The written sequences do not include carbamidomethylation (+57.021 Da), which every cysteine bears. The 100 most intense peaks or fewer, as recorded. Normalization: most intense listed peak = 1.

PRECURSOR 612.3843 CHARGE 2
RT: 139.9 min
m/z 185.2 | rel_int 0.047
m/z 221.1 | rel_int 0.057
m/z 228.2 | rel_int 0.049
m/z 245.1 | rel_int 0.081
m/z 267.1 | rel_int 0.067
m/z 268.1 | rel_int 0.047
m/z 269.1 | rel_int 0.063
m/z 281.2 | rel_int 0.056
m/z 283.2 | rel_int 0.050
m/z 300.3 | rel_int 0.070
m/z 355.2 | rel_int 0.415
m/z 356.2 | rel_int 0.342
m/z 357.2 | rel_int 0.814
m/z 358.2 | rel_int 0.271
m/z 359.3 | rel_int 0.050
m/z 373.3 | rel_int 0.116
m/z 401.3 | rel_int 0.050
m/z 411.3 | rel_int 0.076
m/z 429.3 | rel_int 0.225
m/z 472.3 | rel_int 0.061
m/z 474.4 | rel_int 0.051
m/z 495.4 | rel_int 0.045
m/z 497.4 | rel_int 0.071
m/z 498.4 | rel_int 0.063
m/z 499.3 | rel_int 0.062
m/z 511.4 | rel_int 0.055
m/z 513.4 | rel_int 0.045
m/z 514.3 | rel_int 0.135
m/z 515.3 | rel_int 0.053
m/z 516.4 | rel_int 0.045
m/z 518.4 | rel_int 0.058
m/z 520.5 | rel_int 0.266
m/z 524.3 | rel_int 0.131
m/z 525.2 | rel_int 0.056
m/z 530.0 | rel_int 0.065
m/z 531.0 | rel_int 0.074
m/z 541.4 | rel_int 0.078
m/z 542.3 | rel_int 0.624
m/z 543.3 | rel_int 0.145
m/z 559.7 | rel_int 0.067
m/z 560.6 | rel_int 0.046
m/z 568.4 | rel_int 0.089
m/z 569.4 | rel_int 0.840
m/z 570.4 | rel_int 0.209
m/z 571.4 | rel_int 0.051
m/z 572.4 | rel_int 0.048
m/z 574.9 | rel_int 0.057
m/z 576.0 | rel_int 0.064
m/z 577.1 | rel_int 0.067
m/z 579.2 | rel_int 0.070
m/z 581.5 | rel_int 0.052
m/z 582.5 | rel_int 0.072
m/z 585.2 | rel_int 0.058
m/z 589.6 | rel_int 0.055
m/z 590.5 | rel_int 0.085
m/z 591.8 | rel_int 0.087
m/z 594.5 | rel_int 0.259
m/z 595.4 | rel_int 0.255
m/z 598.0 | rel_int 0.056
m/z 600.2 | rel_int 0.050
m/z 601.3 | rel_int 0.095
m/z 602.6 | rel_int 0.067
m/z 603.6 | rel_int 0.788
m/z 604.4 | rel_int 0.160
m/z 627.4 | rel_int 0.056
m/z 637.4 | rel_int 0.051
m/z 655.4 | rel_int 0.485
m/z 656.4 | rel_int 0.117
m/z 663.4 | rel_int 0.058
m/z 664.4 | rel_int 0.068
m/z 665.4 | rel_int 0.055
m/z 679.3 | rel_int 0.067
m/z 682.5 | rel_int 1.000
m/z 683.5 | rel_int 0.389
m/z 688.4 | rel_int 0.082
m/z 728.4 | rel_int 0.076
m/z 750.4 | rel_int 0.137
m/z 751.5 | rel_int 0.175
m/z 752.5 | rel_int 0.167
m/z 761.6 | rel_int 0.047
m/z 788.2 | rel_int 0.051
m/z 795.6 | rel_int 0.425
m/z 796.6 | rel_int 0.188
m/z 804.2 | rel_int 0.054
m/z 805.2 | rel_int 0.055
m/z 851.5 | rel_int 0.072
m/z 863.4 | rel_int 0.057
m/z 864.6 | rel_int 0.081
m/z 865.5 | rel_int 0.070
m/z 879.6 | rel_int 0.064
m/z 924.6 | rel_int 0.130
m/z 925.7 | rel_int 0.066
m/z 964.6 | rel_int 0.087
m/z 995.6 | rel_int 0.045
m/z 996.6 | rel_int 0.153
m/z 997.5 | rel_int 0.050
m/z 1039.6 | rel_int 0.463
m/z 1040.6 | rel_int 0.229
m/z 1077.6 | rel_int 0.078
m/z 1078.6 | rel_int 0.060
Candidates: {"ALDEILPVLLK": "firm, 99%"}
PTMs: none
Elemental formula: C58H102N12O16
Theoretical neutral mass: 1222.7537 Da
Error: +0.3 ppm
Intensity explained: 54%
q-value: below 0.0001
Neutral mass: 1222.754 Da
Peaks accounted for:
m/z 185.2: b2
m/z 300.3: b3
m/z 373.3: y3
m/z 401.3: a4
m/z 411.3: b4-H2O
m/z 429.3: b4
m/z 472.3: y4
m/z 514.3: a5
m/z 520.5: y9++
m/z 524.3: b5-H2O
m/z 525.2: b5-H2O 13C
m/z 542.3: b5
m/z 543.3: b5 13C
m/z 569.4: y5
m/z 570.4: y5 13C
m/z 603.6: precursor-H2O++
m/z 627.4: a6
m/z 637.4: b6-H2O
m/z 655.4: b6
m/z 656.4: b6 13C
m/z 682.5: y6
m/z 683.5: y6 13C
m/z 795.6: y7
m/z 796.6: y7 13C
m/z 851.5: b8
m/z 924.6: y8
m/z 925.7: y8 13C
m/z 964.6: b9
m/z 1039.6: y9
m/z 1040.6: y9 13C
m/z 1077.6: b10
m/z 1078.6: b10 13C

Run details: Sample: Magallana gigas. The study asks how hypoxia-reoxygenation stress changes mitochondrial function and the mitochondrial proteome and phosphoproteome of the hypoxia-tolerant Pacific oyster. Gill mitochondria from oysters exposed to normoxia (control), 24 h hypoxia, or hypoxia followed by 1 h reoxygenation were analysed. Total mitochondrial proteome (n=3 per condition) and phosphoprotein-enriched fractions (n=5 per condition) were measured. Sample conditions: material: gill mitochondria; extract: phosphoprotein-enriched mitochondrial proteins. Proteolysis was carried out with trypsin. MS/MS fragmentation: CID. Fragment m/z values are accurate only to about 0.5.